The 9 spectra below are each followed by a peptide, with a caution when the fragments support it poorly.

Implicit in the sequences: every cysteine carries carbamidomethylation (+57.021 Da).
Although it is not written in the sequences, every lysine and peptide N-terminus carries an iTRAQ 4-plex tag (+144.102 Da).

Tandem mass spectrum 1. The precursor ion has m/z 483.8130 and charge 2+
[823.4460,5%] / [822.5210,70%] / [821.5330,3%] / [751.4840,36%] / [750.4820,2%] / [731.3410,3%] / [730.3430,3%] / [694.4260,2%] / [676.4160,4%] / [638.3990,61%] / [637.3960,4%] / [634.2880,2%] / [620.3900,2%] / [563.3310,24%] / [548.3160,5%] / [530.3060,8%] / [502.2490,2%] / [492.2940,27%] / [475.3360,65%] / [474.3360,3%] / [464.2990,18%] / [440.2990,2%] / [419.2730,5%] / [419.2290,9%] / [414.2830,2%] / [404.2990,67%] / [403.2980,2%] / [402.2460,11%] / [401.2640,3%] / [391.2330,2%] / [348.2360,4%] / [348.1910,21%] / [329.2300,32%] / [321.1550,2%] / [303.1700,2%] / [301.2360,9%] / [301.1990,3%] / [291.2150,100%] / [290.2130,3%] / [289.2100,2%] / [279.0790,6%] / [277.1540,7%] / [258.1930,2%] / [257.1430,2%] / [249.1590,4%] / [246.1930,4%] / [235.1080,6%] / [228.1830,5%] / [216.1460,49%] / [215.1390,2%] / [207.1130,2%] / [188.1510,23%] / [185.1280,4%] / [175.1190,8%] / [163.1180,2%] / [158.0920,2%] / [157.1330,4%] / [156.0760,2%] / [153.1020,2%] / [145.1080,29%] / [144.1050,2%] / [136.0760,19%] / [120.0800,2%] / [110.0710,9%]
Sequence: unassigned
Precursor neutral mass: 965.611 Da

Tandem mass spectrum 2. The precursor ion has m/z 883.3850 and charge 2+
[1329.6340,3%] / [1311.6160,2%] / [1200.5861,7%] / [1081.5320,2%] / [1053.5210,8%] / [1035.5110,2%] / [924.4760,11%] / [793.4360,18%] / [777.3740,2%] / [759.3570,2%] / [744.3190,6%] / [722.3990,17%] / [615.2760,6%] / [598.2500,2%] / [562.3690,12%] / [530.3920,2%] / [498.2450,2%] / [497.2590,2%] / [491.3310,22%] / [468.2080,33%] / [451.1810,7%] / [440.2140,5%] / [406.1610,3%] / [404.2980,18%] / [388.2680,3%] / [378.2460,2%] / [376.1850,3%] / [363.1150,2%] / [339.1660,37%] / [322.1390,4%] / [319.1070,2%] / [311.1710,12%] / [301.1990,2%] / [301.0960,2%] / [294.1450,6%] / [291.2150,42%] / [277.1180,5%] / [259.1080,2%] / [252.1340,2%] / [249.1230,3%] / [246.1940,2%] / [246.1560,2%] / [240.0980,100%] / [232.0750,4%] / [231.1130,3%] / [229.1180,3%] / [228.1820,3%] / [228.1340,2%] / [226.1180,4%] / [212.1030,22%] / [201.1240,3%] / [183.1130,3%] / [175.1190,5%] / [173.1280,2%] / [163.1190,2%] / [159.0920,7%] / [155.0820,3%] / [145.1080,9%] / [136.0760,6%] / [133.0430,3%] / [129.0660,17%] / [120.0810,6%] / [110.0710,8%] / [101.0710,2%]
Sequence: not identified
Precursor neutral mass: 1764.755 Da

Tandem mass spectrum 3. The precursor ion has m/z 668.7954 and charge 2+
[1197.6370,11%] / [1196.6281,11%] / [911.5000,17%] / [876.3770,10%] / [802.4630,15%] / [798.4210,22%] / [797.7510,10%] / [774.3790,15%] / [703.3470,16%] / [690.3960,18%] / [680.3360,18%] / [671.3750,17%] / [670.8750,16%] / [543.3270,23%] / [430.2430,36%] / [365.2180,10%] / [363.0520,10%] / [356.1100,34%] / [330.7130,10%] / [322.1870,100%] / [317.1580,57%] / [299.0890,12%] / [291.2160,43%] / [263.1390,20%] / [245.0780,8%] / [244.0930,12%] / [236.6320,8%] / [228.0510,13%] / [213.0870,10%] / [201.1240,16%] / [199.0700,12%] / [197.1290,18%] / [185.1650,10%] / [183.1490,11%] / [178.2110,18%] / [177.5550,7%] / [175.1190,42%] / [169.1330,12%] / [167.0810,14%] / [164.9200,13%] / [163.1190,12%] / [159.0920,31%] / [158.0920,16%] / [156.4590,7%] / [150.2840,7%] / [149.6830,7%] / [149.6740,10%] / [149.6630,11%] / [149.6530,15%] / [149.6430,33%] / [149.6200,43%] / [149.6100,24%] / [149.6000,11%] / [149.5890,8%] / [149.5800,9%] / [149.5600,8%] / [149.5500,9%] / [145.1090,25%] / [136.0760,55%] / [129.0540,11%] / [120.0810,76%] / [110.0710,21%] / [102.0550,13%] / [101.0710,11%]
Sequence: unassigned
Precursor neutral mass: 1335.576 Da

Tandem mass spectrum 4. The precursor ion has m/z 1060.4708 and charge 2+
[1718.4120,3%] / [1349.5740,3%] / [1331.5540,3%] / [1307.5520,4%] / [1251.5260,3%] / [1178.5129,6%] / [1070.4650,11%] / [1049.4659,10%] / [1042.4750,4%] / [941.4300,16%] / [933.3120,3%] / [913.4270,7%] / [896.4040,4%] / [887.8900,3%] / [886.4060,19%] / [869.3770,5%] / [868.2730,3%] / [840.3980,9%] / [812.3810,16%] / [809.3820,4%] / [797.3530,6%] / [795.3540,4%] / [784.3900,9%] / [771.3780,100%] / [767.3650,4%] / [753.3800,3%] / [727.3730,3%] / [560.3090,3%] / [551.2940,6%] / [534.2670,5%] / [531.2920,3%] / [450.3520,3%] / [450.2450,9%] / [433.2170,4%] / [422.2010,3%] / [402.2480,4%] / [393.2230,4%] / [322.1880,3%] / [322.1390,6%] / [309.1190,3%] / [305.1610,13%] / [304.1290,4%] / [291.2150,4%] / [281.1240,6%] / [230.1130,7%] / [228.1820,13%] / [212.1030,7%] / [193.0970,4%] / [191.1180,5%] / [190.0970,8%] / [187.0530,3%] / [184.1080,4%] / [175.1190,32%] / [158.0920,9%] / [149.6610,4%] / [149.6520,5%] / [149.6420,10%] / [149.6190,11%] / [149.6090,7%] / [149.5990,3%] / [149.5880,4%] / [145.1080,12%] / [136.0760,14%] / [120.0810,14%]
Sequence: unknown
Precursor neutral mass: 2118.927 Da

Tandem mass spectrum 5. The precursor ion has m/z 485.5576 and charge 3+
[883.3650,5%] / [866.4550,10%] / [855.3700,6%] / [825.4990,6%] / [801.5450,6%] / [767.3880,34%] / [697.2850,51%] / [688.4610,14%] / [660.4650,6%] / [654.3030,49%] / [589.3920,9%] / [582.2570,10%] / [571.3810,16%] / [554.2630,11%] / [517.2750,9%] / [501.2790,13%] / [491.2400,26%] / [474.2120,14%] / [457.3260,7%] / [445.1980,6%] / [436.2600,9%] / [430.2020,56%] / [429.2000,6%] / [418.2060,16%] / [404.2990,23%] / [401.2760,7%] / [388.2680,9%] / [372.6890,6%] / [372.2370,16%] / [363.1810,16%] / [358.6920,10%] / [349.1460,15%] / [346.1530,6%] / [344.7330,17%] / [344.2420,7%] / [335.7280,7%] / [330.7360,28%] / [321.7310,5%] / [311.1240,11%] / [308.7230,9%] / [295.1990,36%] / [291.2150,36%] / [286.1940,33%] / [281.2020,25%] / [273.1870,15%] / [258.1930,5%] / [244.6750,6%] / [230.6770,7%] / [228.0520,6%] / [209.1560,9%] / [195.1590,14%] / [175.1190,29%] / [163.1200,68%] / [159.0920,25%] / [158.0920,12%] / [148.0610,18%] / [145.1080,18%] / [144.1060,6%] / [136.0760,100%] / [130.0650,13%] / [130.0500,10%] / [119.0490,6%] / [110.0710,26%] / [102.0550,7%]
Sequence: no confident match
Precursor neutral mass: 1453.651 Da

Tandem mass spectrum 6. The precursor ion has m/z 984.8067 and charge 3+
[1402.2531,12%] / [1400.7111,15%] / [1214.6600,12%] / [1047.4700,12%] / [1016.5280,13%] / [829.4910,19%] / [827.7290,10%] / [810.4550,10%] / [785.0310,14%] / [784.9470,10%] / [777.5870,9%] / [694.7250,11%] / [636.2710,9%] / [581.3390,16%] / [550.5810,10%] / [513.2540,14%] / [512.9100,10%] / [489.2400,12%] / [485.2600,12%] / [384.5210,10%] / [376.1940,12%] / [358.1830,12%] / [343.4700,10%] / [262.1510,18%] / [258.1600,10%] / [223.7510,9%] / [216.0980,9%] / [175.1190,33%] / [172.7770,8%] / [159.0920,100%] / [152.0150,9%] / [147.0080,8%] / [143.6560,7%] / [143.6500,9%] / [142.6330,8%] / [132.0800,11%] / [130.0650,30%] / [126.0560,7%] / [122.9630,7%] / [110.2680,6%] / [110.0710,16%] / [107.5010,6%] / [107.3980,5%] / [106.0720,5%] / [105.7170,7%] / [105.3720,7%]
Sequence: unknown
Precursor neutral mass: 2951.398 Da

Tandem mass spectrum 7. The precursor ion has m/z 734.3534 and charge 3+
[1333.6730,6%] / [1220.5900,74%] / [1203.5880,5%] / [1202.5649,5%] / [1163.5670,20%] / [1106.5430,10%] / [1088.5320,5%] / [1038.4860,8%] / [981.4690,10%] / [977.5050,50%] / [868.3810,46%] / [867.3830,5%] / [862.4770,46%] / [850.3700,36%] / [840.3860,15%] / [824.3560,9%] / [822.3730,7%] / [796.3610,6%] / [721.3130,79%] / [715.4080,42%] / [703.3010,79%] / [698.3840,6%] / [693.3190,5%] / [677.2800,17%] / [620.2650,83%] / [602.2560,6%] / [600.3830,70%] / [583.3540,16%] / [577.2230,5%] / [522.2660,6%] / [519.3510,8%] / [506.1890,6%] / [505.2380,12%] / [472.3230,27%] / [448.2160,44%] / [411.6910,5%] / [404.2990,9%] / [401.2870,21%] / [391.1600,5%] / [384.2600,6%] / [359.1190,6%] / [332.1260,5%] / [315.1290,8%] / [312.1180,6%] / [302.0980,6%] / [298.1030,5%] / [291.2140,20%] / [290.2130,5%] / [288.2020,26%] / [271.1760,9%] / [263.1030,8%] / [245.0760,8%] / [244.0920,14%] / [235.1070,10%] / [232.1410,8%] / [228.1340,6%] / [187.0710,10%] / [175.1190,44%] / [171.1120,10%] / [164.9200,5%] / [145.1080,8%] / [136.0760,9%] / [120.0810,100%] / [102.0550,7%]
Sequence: not identified
Precursor neutral mass: 2200.038 Da

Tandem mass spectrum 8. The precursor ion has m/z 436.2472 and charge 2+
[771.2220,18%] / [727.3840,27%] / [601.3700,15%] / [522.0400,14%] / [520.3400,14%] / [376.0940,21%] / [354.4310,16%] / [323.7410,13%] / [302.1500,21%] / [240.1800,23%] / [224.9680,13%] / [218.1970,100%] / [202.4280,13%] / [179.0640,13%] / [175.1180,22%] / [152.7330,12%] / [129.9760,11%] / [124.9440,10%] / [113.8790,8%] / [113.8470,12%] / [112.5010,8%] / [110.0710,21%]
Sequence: unassigned
Precursor neutral mass: 870.480 Da

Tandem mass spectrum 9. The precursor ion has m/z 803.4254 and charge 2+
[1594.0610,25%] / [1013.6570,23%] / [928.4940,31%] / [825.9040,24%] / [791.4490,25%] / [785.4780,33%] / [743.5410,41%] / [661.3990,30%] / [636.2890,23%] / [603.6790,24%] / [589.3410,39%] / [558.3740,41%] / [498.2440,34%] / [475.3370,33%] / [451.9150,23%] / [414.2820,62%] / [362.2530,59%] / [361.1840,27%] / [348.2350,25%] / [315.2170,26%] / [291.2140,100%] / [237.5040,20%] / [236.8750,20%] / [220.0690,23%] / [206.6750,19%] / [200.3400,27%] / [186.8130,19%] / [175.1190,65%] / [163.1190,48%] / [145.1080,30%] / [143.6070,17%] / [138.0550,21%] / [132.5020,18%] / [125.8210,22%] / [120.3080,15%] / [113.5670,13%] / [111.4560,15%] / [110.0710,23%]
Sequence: unknown
Precursor neutral mass: 1604.836 Da

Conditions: Sample species: Mus musculus. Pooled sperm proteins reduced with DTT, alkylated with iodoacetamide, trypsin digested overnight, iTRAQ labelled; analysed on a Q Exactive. Recorded for this sample: material: sperm; itraq mix: Cmtm4 knockout and wild type. The digestion used trypsin. The experiment used Q Exactive as its mass spectrometer.